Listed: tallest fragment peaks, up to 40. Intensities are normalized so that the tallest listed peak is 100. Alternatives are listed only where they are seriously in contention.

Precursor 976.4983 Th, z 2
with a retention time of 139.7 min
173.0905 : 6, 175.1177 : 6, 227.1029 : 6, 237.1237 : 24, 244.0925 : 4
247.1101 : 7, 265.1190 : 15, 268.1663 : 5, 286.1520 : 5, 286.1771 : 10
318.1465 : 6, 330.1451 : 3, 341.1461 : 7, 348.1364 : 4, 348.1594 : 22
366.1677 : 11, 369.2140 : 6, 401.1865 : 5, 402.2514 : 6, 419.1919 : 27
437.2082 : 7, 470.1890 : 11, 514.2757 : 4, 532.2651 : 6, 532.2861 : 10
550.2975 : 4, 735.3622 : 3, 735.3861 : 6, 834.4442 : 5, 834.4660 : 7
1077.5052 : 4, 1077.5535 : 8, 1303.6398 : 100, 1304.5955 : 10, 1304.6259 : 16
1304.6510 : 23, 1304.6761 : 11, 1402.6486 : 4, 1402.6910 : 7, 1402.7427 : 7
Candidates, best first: {"TYTALVPENEVGFEVQR": "99%"}
PTMs: none
Elemental formula: C87H134N22O29
Calculated mass: 1950.9687 Da
Error: +6.8 ppm
Matched intensity: 82%
Cleavages seen: 10 of 16
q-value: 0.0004
Observed mass: 1950.982 Da
Labelled peaks: {"int TA": 173.0905, "y1": 175.1177, "int PE": 227.1029, "a2": 237.1237, "int EN": 244.0925, "b2-H2O": 247.1101, "b2": 265.1190, "int TAL-H2O": 268.1663, "y2-NH3": 286.1520, "int TAL": 286.1771, "int PEN": 341.1461, "b3-H2O": 348.1594, "b3": 366.1677, "y3": 402.2514, "b4-H2O": 419.1919, "b4": 437.2082, "int PENE": 470.1890, "y4-NH3": 514.2757, "b5-H2O": 532.2861, "b5": 550.2975, "y6": 735.3861, "y7": 834.4442, "y9": 1077.5535, "y11": 1303.6398, "y11 isotope": 1304.6259, "y11 isotope": 1304.6510, "y12": 1402.6910}

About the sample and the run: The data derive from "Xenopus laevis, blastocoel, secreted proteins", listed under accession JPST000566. Sample from Xenopus laevis. Proteome analysis of blastocoel fluid from Xenopus laevis embryos to identify secreted proteins, using sensitive nanoLC-MS/MS with miniaturized spray columns. Protease for the digest: trypsin.